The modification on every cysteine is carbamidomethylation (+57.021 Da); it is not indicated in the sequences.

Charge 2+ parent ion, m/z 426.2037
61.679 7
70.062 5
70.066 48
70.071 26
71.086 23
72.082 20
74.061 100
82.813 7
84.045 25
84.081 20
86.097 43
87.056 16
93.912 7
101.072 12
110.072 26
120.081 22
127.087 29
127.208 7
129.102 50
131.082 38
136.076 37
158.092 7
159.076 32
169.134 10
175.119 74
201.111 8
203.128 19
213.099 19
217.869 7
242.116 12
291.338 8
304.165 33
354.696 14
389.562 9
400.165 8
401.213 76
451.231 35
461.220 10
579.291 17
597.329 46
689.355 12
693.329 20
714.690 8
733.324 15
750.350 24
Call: TGNQFER (confidence 99%)
Molecular formula: C35H54N12O13
Error: -0.6 ppm
Explained intensity: 43%
Bonds covered: 6 of 6
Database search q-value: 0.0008
Source protein: DNA-directed RNA polymerase subunit beta (rpoB, Q51561)
Taxon: Pseudomonas aeruginosa
Precursor neutral mass: 850.393 Da
Residues whose order the peaks leave open: none
Marked peaks:
74.061	a1
84.045	imm E-H2O
87.056	imm N
101.072	imm Q
120.081	imm F
131.082	a2
158.092	y1-NH3
159.076	b2
175.119	y1
304.165	y2
451.231	y3
579.291	y4
693.329	y5
733.324	y6-NH3
750.350	y6

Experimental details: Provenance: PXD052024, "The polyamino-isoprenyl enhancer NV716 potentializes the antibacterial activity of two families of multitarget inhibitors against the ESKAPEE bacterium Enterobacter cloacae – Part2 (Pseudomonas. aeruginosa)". Sample species: Pseudomonas aeruginosa BWHPSA046. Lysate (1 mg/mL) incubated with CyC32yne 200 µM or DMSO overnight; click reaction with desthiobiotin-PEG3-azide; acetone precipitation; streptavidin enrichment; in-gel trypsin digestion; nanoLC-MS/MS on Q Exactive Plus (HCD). Sample details: strain: PAO1; material: total cell lysate; extract: streptavidin enrichment of desthiobiotin-clicked proteins. Digestion of the proteins employed trypsin. The spectra were recorded on Q Exactive Plus. Note that fragments of known charge are reported as if singly charged.